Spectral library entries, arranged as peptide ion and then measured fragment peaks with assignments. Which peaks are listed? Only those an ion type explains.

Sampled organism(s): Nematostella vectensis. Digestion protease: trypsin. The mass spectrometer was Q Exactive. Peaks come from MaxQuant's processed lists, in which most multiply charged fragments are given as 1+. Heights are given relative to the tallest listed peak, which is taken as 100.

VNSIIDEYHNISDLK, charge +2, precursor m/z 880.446
129.102|100 y1-H2O+
130.086|22 y1-NH3+
136.075|32 imm Y
147.113|43 y1+
214.118|51 b2+
260.197|67 y2+
283.139|67 b3-H2O+
301.152|73 b3+
396.225|36 b4-H2O+
444.243|23 y4-H2O+
462.257|21 y4+
689.384|23 y6+
826.440|45 y7+
989.497|40 y8+
1118.539|25 y9+
1233.577|93 y10+
1346.653|100 y11+
1546.772|21 y13+
Confidence: 0.99

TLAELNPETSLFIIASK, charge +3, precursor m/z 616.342
187.144|100 a2+
215.139|41 b2+
305.182|27 y3+
357.177|17 ELN internal
418.266|25 y4+
642.348|38 b6+
678.419|63 y6+
791.498|20 y7+
878.539|33 y8+
979.585|75 y9+
1187.668|46 y11-H2O+
1205.677|30 y11+
Confidence: 0.99

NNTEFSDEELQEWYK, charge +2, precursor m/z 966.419
147.113|19 y1+
212.067|35 b2-NH3+
229.093|77 b2+
242.150|60 LQ internal
310.176|37 y2+
312.130|39 b3-H2O+
313.110|16 b3-NH3+
330.140|33 b3+
441.172|23 b4-H2O+
459.182|16 b4+
496.255|41 y3+
625.296|33 y4+
753.356|31 y5+
866.439|24 y6+
1124.530|25 y8+
1239.552|20 y9+
1326.584|88 y10+
1473.651|100 y11+
1602.697|17 y12+
1703.741|25 y13+
Confidence: 0.99